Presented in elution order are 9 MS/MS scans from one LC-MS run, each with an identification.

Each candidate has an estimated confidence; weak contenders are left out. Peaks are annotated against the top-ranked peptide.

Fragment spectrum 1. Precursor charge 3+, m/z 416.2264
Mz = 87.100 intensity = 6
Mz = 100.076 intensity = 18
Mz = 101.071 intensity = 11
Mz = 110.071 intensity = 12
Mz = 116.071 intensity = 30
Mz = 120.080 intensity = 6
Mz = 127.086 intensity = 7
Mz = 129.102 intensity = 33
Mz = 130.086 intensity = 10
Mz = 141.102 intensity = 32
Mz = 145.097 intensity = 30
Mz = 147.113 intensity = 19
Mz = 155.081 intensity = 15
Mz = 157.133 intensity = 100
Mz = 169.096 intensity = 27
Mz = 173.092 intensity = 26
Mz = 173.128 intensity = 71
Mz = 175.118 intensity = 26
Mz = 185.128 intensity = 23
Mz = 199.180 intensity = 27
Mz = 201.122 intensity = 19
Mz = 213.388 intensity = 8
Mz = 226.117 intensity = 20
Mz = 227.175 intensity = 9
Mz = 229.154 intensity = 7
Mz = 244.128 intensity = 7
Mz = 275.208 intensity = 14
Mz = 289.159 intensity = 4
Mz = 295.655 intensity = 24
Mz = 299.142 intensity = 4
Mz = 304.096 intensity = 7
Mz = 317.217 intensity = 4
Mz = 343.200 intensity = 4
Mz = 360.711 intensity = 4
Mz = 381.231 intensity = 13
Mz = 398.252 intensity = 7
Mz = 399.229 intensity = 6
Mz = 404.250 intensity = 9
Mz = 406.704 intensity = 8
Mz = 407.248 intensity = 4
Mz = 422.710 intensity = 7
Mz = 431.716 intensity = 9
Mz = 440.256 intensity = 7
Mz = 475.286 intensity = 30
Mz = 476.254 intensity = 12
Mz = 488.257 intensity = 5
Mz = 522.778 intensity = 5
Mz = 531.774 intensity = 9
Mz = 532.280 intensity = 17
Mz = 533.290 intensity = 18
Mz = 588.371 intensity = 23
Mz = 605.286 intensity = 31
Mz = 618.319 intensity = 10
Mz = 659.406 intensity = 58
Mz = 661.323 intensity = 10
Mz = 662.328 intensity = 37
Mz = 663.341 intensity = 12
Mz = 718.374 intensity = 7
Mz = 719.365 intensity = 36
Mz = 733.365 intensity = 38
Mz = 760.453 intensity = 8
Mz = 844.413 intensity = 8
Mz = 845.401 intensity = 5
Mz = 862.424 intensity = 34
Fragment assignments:
  157.133 a2
  719.365 y6
  862.424 y7
  129.102 y1-H2O
  185.128 b2
  147.113 y1
  275.208 y2
  618.319 y5
  130.086 y1-NH3
  431.716 y7++
  531.774 y9++
  844.413 y7-H2O
  244.128 y4-NH3++
  422.710 y7-H2O++
  845.401 y7-NH3
  488.257 y8++
Leading candidate: ALSLE[Methyl]TNNDKK
Posterior probability: 90%
PTMs: methylation on E5 | Intensity explained: 29% | Observed mass: 1245.657 Da

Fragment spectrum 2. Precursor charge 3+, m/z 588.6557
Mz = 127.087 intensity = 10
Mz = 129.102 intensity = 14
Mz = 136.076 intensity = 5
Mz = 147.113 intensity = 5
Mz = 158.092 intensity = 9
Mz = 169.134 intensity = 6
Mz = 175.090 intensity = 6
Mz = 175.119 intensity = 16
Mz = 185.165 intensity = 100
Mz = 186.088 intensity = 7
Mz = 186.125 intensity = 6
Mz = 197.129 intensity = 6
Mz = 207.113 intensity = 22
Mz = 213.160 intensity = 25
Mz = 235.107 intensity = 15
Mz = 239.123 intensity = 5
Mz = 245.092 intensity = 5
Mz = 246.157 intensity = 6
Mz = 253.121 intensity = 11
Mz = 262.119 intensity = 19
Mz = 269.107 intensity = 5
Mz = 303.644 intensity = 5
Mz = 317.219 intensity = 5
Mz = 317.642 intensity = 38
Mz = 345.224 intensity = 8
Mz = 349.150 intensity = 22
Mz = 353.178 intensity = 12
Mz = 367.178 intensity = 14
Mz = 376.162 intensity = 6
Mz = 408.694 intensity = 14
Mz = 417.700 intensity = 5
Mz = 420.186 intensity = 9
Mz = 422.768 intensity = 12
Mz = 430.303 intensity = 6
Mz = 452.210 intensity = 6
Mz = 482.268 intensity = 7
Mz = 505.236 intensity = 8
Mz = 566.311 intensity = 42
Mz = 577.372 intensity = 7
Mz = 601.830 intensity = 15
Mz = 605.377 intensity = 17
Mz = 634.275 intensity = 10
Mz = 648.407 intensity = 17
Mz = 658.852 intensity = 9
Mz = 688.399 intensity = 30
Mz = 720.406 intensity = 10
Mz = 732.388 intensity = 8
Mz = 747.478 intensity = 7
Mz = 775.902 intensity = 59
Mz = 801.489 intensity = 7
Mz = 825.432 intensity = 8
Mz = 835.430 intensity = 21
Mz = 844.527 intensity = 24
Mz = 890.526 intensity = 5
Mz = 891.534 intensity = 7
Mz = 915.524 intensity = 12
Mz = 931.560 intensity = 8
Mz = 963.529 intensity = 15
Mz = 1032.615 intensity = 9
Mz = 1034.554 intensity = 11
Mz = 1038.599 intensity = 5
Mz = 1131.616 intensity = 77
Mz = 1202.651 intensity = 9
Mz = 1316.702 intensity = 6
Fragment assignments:
  185.165 a2
  1131.616 y10
  775.902 y14++
  566.311 y10++
  213.160 b2
  349.150 int. SFN
  207.113 int. SF-CO
  835.430 y7
  262.119 int. FN
  605.377 y5
  175.119 y1
  601.830 y11++
  963.529 y8
  235.107 int. SF
  1034.554 y9
  720.406 y6
  658.852 y12++
  420.186 int. SFNA
  158.092 y1-NH3
  1202.651 y11
  825.432 y15++
  732.388 y13++
  345.224 y3
  186.088 int. NA
  482.268 y8++
  246.157 y2
  1316.702 y12
Leading candidate: LVSFNAPAKDDFLVAR picked at isotope +1
Posterior probability: 99%
PTMs: none | Intensity explained: 61% | Observed mass: 1762.945 Da (M+1 peak)

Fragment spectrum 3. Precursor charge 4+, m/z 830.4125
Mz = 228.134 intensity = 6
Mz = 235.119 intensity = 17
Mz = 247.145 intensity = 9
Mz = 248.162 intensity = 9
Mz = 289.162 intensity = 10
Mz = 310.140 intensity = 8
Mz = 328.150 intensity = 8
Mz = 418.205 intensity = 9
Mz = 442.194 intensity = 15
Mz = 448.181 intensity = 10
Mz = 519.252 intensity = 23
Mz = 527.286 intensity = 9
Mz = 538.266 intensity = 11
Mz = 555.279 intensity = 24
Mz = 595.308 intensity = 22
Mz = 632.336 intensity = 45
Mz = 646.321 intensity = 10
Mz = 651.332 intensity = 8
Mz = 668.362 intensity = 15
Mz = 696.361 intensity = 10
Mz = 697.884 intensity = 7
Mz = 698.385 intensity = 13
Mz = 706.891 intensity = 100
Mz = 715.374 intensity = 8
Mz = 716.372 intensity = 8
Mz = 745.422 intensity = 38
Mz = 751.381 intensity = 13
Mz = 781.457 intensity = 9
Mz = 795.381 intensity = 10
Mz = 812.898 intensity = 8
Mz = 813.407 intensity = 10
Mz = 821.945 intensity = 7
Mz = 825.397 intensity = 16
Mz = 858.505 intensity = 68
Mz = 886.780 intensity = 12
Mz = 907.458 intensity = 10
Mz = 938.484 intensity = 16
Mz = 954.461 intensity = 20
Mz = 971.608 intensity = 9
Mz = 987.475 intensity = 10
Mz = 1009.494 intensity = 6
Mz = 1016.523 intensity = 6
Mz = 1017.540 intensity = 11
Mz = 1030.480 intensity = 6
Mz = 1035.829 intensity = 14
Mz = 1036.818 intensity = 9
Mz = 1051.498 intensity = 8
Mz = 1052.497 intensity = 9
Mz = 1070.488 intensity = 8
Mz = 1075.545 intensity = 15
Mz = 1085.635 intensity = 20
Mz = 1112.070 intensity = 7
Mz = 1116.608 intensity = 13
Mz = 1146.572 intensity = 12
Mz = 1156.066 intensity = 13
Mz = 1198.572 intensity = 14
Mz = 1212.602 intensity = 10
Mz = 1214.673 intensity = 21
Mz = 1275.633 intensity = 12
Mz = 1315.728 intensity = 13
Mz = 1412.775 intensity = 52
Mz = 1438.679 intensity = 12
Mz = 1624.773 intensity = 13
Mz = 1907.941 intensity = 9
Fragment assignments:
  595.308 y5
  954.461 y16++
  938.484 y8
  825.397 y7
  1075.545 y9
  1035.829 y27+++
  1624.773 y13
  1156.066 y20++
  886.780 y23+++
  1146.572 y10
  1275.633 y11
  1438.679 y12
  538.266 y9++
  448.181 int. FAND
  1212.602 y21++
  696.361 y6
  248.162 y2
  1907.941 y16
  812.898 y13++
  328.150 int. ETP
  310.140 int. ETP-H2O
  1009.494 y17-H2O++
Leading candidate: VIFANDPHIGFAQPSVWYEAHIETPSYTK picked at isotope +1
Posterior probability: 90%
Also possible: VIFAN[Deamidated]DPHIGFAQPSVWYEAHIETPSYTK (confidence 5%)
The 1 Da shift has two readings: isotope or deamidation.
PTMs: none | Intensity explained: 27% | Observed mass: 3317.621 Da (M+1 peak)

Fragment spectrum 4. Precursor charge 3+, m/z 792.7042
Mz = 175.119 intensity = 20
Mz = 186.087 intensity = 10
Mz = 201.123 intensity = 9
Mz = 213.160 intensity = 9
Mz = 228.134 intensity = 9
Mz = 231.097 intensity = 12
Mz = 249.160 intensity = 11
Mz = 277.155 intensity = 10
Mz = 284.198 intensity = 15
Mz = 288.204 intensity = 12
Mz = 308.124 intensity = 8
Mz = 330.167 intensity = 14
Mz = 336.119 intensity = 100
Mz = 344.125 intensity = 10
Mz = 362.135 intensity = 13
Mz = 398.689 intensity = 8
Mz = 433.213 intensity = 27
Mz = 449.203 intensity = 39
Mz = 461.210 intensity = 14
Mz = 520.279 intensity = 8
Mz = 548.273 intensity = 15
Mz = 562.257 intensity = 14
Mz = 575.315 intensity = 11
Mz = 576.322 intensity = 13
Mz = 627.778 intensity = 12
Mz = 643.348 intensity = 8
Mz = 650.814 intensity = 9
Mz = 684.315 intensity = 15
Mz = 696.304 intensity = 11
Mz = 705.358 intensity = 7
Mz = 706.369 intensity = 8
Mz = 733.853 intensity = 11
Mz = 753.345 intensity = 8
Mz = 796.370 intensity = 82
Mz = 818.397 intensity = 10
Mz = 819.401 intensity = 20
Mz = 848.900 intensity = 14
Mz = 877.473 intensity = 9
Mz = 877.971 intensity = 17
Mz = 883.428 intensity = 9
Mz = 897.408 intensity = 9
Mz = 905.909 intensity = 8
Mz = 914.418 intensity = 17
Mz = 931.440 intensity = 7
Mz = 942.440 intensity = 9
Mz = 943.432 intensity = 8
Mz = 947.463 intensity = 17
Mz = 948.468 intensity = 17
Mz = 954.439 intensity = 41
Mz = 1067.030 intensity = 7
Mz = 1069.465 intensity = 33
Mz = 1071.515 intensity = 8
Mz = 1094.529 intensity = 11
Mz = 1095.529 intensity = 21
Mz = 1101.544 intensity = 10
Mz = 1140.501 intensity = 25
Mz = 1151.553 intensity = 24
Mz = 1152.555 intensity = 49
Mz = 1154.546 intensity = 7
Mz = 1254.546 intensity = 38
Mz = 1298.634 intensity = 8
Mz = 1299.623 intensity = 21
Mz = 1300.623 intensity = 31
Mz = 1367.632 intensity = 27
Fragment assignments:
  336.119 b3
  796.370 y7
  954.439 y9
  449.203 b4
  1254.546 y12
  1069.465 y10
  1367.632 y13
  433.213 y4
  1140.501 y11
  175.119 y1
  914.418 y17++
  684.315 y13++
  548.273 b5
  461.210 int. VMTE
  848.900 y16++
  562.257 y5
  330.167 int. TEV
  362.135 int. MTE
  627.778 y12++
  231.097 int. TE
  733.853 y14++
  249.160 int. YL-CO
  186.087 int. NA
  277.155 int. YL
  344.125 int. MTE-H2O
  213.160 int. LV
  228.134 int. LN
  897.408 y8
  905.909 y17-NH3++
  520.279 a5
  308.124 a3
  398.689 y7++
Leading candidate: DGYLVMTEVLNADGTPHESNGR picked at isotope +1
Posterior probability: 99%
PTMs: none | Intensity explained: 61% | Observed mass: 2375.091 Da (M+1 peak)

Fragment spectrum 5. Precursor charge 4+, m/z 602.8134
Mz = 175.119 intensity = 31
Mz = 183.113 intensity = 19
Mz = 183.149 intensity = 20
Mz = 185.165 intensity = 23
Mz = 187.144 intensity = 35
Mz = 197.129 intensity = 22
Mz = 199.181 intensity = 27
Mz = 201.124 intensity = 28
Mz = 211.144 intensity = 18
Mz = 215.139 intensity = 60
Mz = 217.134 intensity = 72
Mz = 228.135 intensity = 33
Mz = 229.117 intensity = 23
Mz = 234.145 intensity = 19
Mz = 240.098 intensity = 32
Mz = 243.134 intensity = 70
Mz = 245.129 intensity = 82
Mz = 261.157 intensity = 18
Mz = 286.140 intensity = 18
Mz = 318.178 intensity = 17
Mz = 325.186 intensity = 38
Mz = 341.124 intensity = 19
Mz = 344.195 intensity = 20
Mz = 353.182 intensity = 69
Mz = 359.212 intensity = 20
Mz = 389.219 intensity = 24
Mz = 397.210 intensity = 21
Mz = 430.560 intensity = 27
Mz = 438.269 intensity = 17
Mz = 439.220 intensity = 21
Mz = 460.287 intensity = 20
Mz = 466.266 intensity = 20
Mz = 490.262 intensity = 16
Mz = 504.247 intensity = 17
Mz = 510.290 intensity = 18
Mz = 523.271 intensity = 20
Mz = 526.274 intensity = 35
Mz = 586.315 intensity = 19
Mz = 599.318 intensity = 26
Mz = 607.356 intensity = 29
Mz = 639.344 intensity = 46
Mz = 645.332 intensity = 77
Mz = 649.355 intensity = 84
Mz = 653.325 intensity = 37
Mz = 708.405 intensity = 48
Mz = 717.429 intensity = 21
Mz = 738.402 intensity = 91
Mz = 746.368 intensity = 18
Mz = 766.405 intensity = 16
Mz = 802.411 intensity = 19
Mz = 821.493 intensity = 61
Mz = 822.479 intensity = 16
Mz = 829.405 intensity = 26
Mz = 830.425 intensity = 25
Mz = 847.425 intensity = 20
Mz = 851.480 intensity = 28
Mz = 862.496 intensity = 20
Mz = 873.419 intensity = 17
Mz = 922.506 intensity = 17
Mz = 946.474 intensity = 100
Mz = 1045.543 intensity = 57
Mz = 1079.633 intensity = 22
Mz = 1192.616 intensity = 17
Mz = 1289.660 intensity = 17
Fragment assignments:
  946.474 y9
  645.332 y12++
  243.134 b2
  215.139 a2
  1045.543 y10
  526.274 y5
  228.135 int. IGG
  430.560 y12+++
  599.318 b6-H2O
  829.405 b8-H2O
  389.219 y4
  847.425 b8
  523.271 y10++
  344.195 int. PFV
  802.411 y7
  261.157 y2
  746.368 b7
  1192.616 y11
  1289.660 y12
  318.178 y3
Leading candidate: IEIGGFETLSAPFVGSYIHAGNK picked at isotope +1
Posterior probability: 99%
PTMs: none | Intensity explained: 34% | Observed mass: 2407.224 Da (M+1 peak)

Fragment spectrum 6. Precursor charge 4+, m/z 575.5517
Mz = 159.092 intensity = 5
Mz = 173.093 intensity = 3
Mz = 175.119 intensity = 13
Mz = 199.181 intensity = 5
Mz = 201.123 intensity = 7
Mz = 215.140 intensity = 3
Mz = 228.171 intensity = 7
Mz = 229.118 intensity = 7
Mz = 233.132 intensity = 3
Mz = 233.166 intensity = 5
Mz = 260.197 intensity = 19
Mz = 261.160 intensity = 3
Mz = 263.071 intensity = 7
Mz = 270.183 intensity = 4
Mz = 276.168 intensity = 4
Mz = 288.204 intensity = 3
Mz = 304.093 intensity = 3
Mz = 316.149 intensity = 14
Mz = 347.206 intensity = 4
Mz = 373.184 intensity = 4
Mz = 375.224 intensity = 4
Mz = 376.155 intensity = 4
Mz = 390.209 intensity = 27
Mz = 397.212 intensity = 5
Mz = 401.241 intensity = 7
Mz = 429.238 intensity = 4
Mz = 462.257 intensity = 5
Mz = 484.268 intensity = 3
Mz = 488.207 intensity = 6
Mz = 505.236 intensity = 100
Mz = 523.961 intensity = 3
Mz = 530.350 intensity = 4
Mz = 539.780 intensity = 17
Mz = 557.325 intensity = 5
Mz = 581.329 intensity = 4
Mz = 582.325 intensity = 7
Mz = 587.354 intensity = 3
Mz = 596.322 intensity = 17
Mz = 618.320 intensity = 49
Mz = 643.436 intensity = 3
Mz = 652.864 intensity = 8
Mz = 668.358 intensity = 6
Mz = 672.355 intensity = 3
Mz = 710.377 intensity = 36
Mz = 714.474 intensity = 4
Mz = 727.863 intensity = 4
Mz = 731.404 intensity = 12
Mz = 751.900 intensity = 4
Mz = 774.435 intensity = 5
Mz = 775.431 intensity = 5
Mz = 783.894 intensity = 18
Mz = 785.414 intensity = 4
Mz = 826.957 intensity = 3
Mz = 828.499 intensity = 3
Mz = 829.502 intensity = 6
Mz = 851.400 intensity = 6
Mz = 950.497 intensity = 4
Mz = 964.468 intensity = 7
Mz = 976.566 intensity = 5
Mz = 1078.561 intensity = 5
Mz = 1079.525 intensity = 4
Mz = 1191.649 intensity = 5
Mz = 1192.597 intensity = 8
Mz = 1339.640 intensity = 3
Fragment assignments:
  505.236 y4
  618.320 y5
  710.377 b12++
  390.209 y3
  783.894 b13++
  596.322 b10++
  539.780 b9++
  175.119 y1
  731.404 y6
  652.864 b11++
  228.171 b2
  229.118 int. LD
  201.123 int. LD-CO
  263.071 int. DM[Oxidation]
  488.207 y4-NH3
  1078.561 b9
  376.155 int. LDM[Oxidation]
  373.184 y3-NH3
  950.497 b8
  276.168 y2
Leading candidate: VKLDEIDHQILDM[Oxidation]LIDNTR picked at isotope +2
Posterior probability: 99%
PTMs: oxidation on M13 | Intensity explained: 62% | Observed mass: 2298.178 Da (M+2 peak)

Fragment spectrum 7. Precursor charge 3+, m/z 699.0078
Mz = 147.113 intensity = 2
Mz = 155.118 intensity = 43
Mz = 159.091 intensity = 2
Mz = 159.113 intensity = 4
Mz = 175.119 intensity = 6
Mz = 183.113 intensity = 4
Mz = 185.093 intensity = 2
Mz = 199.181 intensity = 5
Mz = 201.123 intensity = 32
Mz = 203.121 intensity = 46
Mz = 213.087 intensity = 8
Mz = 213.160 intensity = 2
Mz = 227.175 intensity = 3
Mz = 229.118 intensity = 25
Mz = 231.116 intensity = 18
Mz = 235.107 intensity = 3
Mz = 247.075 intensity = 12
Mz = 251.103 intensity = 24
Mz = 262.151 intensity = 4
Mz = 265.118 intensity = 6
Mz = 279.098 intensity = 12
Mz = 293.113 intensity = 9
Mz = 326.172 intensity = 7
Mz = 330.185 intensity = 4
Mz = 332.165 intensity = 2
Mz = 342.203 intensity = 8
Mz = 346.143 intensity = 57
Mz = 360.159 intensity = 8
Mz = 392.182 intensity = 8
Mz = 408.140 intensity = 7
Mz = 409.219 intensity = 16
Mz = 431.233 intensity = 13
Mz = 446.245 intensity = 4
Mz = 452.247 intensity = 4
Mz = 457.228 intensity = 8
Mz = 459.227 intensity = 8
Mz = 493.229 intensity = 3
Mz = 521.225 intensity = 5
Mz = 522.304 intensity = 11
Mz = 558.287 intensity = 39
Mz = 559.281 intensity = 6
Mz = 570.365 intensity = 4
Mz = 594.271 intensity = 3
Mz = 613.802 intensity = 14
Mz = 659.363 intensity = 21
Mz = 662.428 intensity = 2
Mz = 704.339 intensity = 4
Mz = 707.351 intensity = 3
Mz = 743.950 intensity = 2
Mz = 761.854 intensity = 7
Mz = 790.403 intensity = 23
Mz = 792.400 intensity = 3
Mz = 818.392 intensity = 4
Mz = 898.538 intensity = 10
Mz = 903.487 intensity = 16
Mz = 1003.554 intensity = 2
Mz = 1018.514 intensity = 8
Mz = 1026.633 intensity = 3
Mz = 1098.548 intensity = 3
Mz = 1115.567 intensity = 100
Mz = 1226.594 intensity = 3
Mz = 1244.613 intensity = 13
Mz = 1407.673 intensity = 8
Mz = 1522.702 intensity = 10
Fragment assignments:
  1115.567 y9
  346.143 b3
  203.121 a2
  558.287 y9++
  201.123 int. DI-CO
  229.118 int. DI
  251.103 int. DY-CO
  790.403 y6
  659.363 y5
  231.116 b2
  903.487 y7
  409.219 y3
  613.802 y10-H2O++
  1244.613 y10
  431.233 a4
  247.075 int. MD
  279.098 int. DY
  522.304 y4
  1522.702 y12
  293.113 int. YE
  1407.673 y11
  360.159 int. MDI
  457.228 int. DIID
  342.203 int. DII
  392.182 int. IDY
  459.227 b4
  213.087 int. PD
  1018.514 y8
  761.854 y12++
  326.172 int. PDI
  408.140 int. DYE
  175.119 y1
  265.118 int. YE-CO
  199.181 int. II-CO
  521.225 int. IDYE
  818.392 y13++
  262.151 y2
  452.247 y7++
  330.185 y5++
  704.339 y11++
  707.351 int. PDIMHI
  1226.594 y10-H2O
  1098.548 y9-NH3
  235.107 int. FS
  594.271 int. PDIMH
  227.175 int. II
  185.093 int. PD-CO
Leading candidate: VMDIIDYEPDIMHIFSR picked at isotope +1
Posterior probability: 99%
PTMs: none | Intensity explained: 87% | Observed mass: 2094.002 Da (M+1 peak)

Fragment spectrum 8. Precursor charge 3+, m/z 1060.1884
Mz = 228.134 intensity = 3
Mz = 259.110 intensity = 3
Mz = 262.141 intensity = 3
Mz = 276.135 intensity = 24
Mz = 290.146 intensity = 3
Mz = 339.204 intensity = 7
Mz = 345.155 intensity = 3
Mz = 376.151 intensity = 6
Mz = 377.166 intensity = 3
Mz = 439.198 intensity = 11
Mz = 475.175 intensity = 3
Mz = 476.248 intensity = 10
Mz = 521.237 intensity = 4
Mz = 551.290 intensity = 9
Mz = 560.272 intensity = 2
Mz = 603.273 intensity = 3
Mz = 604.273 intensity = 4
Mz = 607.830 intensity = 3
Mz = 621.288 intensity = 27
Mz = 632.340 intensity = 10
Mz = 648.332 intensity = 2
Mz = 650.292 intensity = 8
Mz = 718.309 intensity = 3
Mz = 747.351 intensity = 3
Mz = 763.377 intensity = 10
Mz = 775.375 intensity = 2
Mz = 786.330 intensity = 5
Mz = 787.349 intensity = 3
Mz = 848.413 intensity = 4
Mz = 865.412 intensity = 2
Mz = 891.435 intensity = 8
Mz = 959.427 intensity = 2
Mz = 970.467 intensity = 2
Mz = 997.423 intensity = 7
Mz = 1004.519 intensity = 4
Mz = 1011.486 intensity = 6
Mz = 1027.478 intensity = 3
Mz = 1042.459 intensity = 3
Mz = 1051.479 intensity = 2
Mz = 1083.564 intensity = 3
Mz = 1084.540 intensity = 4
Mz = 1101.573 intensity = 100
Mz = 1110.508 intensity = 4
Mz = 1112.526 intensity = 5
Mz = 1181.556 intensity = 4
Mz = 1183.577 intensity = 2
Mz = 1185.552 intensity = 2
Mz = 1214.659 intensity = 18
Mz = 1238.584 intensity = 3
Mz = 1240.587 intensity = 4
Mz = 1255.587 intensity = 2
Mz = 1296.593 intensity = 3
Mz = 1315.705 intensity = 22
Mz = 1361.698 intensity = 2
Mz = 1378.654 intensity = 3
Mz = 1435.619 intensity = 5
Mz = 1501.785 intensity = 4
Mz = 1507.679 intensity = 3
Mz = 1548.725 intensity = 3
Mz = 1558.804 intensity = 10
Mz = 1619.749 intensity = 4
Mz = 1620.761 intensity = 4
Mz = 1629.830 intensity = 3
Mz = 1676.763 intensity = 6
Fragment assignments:
  1101.573 y10
  276.135 b2
  1315.705 y12
  1214.659 y11
  439.198 b3
  1558.804 y14
  476.248 y4
  632.340 y6
  763.377 y7
  551.290 y10++
  650.292 b6
  891.435 y8
  339.204 int. PLQ
  376.151 int. PYD
  1676.763 b16
  1435.619 b13
  1004.519 y9
  521.237 int. PGGPPD
  1620.761 b15 isotope
  1501.785 y13
  1084.540 y10-NH3
  1619.749 b15
  1083.564 y10-H2O
  1042.459 b10-H2O
  259.110 b2-NH3
  1629.830 y15
  345.155 int. GWT
  747.351 b7
  290.146 y2
  607.830 y11++
  560.272 int. PYDLA
  959.427 b9
Leading candidate: FQYPGGPPDTPYDLAGWTLPLQMGVSVDR picked at isotope +1
Posterior probability: 99%
PTMs: none | Intensity explained: 71% | Observed mass: 3177.543 Da (M+1 peak)

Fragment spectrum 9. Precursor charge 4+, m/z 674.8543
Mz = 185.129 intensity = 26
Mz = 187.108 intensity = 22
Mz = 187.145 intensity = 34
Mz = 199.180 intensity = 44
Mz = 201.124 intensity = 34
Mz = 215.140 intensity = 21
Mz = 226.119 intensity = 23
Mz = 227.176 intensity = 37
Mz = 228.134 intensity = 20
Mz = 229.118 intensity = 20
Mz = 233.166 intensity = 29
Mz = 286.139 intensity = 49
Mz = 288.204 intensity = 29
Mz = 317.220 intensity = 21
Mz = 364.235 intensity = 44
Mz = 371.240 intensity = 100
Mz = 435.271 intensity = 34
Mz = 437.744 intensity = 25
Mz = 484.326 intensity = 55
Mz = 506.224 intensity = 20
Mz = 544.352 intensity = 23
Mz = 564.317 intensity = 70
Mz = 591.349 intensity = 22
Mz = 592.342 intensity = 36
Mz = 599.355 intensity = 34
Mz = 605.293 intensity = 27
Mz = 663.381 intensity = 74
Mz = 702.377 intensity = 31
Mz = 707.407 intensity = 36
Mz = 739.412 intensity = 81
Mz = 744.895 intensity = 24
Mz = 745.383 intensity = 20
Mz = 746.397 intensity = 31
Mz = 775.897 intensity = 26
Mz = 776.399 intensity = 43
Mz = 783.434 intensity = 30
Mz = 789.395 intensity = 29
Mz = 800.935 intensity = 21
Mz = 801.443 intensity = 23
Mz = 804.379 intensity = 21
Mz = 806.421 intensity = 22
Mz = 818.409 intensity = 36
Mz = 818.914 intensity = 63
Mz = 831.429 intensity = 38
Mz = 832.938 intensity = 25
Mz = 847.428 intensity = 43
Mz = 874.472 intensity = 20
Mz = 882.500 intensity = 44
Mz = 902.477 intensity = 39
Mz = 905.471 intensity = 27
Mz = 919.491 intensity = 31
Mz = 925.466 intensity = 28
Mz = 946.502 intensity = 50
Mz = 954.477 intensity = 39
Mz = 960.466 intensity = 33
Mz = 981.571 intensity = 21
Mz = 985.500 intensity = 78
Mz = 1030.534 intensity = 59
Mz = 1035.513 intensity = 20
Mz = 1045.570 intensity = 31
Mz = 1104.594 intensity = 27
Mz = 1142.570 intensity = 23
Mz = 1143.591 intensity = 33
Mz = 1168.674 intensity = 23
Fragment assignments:
  371.240 y3
  739.412 b6
  1030.534 b8
  484.326 y4
  946.502 y8
  199.180 a2
  882.500 y8-CH4SO
  364.235 b3
  776.399 y13++ isotope
  847.428 y7
  902.477 b7
  227.176 b2
  592.342 b5
  599.355 y5
  1045.570 y9
  746.397 y6
  783.434 y7-CH4SO
  775.897 y13++
  981.571 y9-CH4SO
  874.472 b14++
  506.224 int. FDDK
Leading candidate: IIHIDFYQLFDDKVVTM[Oxidation]DIPVR picked at isotope +3
Posterior probability: 98%
PTMs: oxidation on M17 | Intensity explained: 40% | Observed mass: 2695.388 Da (M+3 peak)

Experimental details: Sampled organism(s): Maribacter sp. MAR_2009_72. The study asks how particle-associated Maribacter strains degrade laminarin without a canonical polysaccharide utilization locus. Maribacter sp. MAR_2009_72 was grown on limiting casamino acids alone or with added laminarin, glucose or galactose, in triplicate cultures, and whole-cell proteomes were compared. Recorded for this sample: strain: MAR_2009_72 (DSM 29384); material: cells; medium: HaHa_100V with 0.3 g/L casamino acids; treatment: galactose; dose: 2 g/L; time: harvest at OD600 0.25. Proteins were cut into peptides with trypsin. Acquisition details: instrument Q Exactive HF, fragmentation HCD.